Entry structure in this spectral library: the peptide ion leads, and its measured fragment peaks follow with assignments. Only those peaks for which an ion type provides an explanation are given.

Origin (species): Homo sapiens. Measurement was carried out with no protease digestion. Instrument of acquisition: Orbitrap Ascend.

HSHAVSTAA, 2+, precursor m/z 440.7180
- 110.071/17 H immonium
- 143.082/4 y2-H2O
- 161.092/23 y2
- 217.101/5 b4++
- 296.136/4 SHA internal
- 308.171/5 HAV internal
- 310.151/13 b6++
- 344.147/6 b3-H2O
- 362.157/12 b3
- 387.189/13 b8-H2O++
- 395.205/3 SHAV internal
- 405.199/7 a4
- 433.195/41 b4
- 504.269/58 a5
- 514.254/4 b5-H2O
- 532.263/89 b5
- 601.286/51 b6-H2O
- 619.296/9 b6
- 702.332/100 b7-H2O
- 720.347/31 b7
- 773.367/8 b8-H2O
- 791.379/6 b8
Estimated probability: 0.99

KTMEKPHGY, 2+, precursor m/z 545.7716
- 110.071/2 H immonium
- 376.159/2 y3
- 455.202/1 y4-H2O
- 473.214/5 y4
- 537.262/6 precursor-NH3++
- 601.303/2 y5
- 618.323/2 b5
- 730.350/2 y6
- 852.436/7 b7
- 861.391/7 y7
- 944.429/3 y8-H2O
- 962.439/25 y8
- 1090.536/100 precursor
Estimated probability: 0.99

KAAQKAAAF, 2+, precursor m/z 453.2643
- 115.087/15 AA-CO internal
- 120.081/56 F immonium
- 143.082/12 AA internal
- 166.087/78 y1
- 183.113/12 b2-NH3
- 200.103/9 AQ internal
- 200.139/18 b2
- 237.124/45 y2
- 271.140/9 AAQ internal
- 271.177/15 b3
- 290.682/8 b6-H2O++
- 291.174/10 b6-NH3++
- 328.199/9 AQK internal
- 342.214/38 KAAA internal
- 381.225/10 b4-H2O
- 382.208/24 b4-NH3
- 399.235/45 b4
- 507.293/33 y5
- 527.333/23 b5
- 580.357/16 b6-H2O
- 581.340/13 b6-NH3
- 598.368/56 b6
- 635.352/11 y6
- 641.408/39 a7
- 652.379/43 b7-NH3
- 669.405/85 b7
- 706.389/86 y7
- 712.446/79 a8
- 723.413/42 b8-NH3
- 740.442/100 b8
- 777.427/71 y8
Estimated probability: 0.99